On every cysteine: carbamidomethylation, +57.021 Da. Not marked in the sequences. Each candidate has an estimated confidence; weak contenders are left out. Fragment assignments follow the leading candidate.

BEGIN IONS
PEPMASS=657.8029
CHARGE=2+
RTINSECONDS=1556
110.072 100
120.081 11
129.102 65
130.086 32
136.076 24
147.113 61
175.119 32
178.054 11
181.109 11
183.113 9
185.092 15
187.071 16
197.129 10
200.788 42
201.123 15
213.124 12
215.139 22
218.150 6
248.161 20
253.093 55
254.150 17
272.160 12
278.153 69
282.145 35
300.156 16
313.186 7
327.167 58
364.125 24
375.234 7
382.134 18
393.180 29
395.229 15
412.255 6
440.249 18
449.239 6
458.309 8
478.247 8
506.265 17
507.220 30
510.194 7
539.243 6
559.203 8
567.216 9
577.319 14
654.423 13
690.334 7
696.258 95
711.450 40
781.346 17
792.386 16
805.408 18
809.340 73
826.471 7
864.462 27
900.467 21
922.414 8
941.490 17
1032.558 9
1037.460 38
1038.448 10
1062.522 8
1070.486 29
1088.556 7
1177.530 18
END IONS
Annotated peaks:
y1 +K: 147.113
y2 +M: 278.153
y3 +D: 393.180
y4 +I: 506.265
y7 +GEI: 805.408
y9 +EQ: 1062.522
y10 +D: 1177.530
b2 +HD: 253.093
b3 +E: 382.134
b4 +Q: 510.194
b5 +G: 567.216
b6 +E: 696.258
b7 +I: 809.340
b9 +ID: 1037.460
y1-H2O: 129.102
y1-NH3: 130.086
b3-H2O: 364.125
a7: 781.346
int GE: 187.071
int GEI-H2O: 282.145
int GEI: 300.156
immonium H: 110.072
Interpretation: HDEQGEIIDMK - almost certain
Modified residues: none | Elemental formula: C54H87N15O21S | Calculated monoisotopic mass: 1313.5922 Da | Mass error: -0.7 ppm | Share of listed intensity explained: 55% | Bonds covered: 10 of 10 | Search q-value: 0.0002 | Protein match: Uncharacterized protein LOC725439 (LOC725439, A0A7M7IGK5) | Taxon: Apis mellifera | Precursor neutral mass: 1313.591 Da

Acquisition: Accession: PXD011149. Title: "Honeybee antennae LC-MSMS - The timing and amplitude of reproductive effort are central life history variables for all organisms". The sample comes from Apis mellifera. Peptides were generated by digestion with trypsin. Tandem mass spectra were obtained on Q Exactive.